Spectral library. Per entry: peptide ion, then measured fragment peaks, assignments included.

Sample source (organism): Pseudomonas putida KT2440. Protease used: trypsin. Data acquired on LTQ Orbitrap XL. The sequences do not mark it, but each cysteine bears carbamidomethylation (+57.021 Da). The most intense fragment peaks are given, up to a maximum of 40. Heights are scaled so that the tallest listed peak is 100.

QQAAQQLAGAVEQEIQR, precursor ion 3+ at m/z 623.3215
    [129.1022,22]
    [136.0753,100]
    [147.1123,6]
    [175.1184,63] "y1+"
    [192.1013,13]
    [201.1223,6]
    [203.1214,12]
    [240.0972,16] "b2-NH3+"
    [328.1593,31] "b3+"
    [343.2079,49]
    [384.7005,21]
    [420.2225,11]
    [442.2732,5]
    [448.7336,11]
    [475.7073,33]
    [605.3367,43]
    [655.3141,49] "b6+"
    [673.3643,90] "y5+"
    [718.4281,12]
    [802.4020,82] "y6+"
    [901.4723,34] "y7+"
    [1029.5288,79] "y9+"
    [1100.5677,34] "y10+"
    [1101.5865,19]
Reliability: 0.90